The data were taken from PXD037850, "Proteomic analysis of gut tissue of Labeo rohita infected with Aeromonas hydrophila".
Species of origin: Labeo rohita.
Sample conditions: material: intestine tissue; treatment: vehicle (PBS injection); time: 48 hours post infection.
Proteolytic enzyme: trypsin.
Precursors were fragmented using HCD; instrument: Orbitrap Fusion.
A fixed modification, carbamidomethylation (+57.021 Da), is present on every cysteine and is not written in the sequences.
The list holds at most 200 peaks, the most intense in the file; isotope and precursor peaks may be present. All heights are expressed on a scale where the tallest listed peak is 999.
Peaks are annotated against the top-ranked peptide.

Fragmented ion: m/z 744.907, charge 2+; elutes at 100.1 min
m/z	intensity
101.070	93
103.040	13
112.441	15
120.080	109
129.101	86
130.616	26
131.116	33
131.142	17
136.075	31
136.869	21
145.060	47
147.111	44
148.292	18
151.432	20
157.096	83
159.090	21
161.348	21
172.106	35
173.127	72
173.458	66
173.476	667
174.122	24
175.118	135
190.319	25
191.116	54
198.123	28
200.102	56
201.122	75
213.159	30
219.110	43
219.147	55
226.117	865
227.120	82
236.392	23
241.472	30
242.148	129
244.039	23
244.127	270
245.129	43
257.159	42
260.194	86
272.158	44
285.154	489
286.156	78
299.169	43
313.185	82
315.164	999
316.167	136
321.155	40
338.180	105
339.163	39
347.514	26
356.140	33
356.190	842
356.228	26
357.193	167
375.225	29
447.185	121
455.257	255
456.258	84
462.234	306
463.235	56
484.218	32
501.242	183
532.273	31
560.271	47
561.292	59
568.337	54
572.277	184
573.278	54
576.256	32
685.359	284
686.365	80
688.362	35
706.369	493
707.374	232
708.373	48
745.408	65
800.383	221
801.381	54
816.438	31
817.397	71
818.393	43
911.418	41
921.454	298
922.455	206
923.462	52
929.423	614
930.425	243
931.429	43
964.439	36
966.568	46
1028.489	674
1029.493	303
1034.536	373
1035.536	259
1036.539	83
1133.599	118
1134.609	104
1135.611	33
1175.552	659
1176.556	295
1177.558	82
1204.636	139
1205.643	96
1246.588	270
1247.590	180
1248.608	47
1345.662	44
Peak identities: b(3) (356.190), y(6) (706.369), b(2) (285.154), y(9) (1034.536), y(8) (921.454), y(9)+i (1035.536), b(4) (455.257), y(6)+i (707.374), y(8)+i (922.455), b(3)+i (357.193), y(11) (1204.636), int. PFSD (447.185), y(10) (1133.599), imm. F (120.080), b(3)-H2O (338.180), y(10)+i (1134.609), y(11)+i (1205.643), imm. Q (101.070), a(1) (129.101), y(2) (260.194), b(4)+i (456.258), y(9)+2i (1036.539), b(1) (157.096), b(2)+i (286.156), y(7)-NH3 (817.397), b(5) (568.337), y(8)+2i (923.462), y(6)+2i (708.373), y(1) (147.111), int. QAV (299.169), y(7)-NH3+i (818.393), a(2) (257.159), b(3)-NH3 (339.163), y(6)-H2O (688.362), y(10)+2i (1135.611), y(3) (375.225)
Peptide call: (carb)-LQAVLSQPFSDLK (probable, 90%)
Molecular formula: C67H109N17O21 | Monoisotopic mass: 1487.7984 Da | Explained intensity: 36% | From protein: Dolichyl-diphosphooligosaccharide--protein glycosyltransferase subunit 2 (H4Q32_023586, A0ABQ8M8V6) | Species: Labeo rohita | Measured neutral mass: 1487.799 Da | Stretches of unproven order: S6-Q7, P8-S10